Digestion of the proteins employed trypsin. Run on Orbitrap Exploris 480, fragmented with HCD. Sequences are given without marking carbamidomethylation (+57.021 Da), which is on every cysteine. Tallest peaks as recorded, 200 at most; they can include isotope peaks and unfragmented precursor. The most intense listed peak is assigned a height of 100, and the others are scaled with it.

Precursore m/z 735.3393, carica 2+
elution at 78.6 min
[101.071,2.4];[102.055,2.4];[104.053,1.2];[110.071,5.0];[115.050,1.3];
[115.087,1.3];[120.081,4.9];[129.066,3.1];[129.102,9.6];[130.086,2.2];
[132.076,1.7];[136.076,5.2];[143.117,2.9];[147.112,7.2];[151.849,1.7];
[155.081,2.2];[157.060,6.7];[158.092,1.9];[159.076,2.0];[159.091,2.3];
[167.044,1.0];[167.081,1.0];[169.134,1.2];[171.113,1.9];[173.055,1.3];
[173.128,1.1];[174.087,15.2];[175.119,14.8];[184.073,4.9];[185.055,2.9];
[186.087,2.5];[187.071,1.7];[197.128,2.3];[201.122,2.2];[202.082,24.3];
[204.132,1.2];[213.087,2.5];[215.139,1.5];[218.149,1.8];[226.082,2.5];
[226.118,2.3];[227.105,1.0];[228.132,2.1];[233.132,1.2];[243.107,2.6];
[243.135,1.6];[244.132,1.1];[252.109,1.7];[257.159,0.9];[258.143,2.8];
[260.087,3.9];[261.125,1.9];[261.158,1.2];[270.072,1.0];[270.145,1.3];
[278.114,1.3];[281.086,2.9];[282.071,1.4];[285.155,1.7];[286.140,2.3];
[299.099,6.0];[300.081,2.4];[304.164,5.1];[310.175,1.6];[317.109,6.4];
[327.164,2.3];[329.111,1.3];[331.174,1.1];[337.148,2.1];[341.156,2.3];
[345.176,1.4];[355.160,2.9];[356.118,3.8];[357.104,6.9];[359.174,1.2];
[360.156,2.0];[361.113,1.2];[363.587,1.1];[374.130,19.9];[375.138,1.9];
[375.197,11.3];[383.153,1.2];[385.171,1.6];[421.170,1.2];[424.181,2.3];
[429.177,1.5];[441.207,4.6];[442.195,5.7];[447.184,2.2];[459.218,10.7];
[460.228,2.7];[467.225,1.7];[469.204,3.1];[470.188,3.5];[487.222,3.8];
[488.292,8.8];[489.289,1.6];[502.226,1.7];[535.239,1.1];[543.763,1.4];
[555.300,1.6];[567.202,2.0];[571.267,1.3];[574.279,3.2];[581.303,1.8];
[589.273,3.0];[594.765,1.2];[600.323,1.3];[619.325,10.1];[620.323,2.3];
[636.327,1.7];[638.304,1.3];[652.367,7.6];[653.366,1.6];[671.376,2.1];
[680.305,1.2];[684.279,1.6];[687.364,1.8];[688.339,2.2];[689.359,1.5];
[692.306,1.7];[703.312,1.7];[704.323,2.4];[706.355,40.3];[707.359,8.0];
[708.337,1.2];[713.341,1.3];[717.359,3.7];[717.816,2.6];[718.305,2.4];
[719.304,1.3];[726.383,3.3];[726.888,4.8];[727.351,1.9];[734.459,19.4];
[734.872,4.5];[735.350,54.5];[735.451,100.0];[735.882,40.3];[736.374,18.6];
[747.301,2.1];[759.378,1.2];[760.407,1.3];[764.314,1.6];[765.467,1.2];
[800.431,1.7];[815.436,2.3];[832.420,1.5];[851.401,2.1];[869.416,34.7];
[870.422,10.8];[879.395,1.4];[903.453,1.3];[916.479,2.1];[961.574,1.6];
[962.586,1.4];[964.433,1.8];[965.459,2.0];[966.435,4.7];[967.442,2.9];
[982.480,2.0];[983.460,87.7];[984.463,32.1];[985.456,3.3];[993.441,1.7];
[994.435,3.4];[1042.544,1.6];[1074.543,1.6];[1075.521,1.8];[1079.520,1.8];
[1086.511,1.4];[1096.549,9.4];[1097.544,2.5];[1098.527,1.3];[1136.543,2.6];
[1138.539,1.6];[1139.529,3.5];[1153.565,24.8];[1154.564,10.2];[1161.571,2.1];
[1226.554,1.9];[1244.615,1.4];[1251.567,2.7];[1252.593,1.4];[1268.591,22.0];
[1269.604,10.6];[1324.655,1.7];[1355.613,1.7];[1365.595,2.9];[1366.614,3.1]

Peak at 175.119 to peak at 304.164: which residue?
Gap of 129.045 observed, consistent with residue mass 129.043 for glutamate (E).

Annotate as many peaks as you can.
175.119  y1 +R
304.164  y2 +E
375.197  y3 +A
619.325  y5 +ML
706.355  y6 +S
869.416  y7 +Y
983.460  y8 +N
1096.549  y9 +I
1153.565  y10 +G
1268.591  y11 +D
1355.613  y12 +S
202.082  b2 +NS
317.109  b3 +D
374.130  b4 +G
764.314  b7 +INY
158.092  y1-NH3
688.339  y6-H2O
851.401  y7-H2O
965.459  y8-H2O
966.435  y8-NH3
1079.520  y9-NH3
1136.543  y10-NH3
1251.567  y11-NH3
184.073  b2-H2O
185.055  b2-NH3
299.099  b3-H2O
300.081  b3-NH3
356.118  b4-H2O
357.104  b4-NH3
469.204  b5-H2O
470.188  b5-NH3
747.301  b7-NH3
174.087  a2
143.117  internal GI-CO
171.113  internal GI
173.055  internal DG
228.132  internal IN
260.087  internal SDG
278.114  internal NY
285.155  internal GIN
286.140  internal DGI
102.055  imm(E)
104.053  imm(M)
136.076  imm(Y)
620.323  y5 13C
707.359  y6 13C
870.422  y7 13C
967.442  y8-NH3 13C
984.463  y8 13C
1097.544  y9 13C
1154.564  y10 13C
1269.604  y11 13C

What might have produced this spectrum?
NSDGINYSMLAER
Match confidence: secure